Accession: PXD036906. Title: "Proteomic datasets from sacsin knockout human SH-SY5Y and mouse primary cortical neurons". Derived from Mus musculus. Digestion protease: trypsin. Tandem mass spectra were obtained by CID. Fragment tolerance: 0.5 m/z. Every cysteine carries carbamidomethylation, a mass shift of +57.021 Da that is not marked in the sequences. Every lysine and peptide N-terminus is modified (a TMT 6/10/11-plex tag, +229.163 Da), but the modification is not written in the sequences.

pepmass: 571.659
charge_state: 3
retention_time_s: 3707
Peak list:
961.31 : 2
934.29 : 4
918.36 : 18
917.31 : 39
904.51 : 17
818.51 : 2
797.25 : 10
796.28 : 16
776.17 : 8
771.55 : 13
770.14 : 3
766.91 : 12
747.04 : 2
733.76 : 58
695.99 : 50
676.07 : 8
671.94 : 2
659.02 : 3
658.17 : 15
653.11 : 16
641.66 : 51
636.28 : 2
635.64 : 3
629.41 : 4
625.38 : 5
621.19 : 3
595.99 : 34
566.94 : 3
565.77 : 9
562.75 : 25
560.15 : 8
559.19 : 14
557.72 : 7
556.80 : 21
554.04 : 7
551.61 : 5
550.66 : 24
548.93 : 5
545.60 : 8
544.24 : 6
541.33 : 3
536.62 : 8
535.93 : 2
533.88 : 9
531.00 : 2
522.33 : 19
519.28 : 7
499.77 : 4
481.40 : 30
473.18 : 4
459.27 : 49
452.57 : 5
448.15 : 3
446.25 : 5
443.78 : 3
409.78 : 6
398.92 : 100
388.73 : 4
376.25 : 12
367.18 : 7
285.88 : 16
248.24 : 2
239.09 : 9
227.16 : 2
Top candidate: TPDGFAVPEPPK
Est. probability: 95%
Next best: nothing close
Mods: only the fixed ones
Chemical formula: C74[13C]8H127N15[15N]2O22
Share of listed intensity explained: 33%
Protein: ATP-dependent RNA helicase DDX42 (Ddx42, Q810A7)
Observed mass: 1711.955 Da
Assignments: y1 376.25, y2 473.18, y3^2 285.88, y5 796.28, y5^2 398.92, y6^2 448.15, b6^2 409.78, b7 917.31, b7^2 459.27, p-H2O^3 565.77, y5 iso1 797.25, b7 iso1 918.36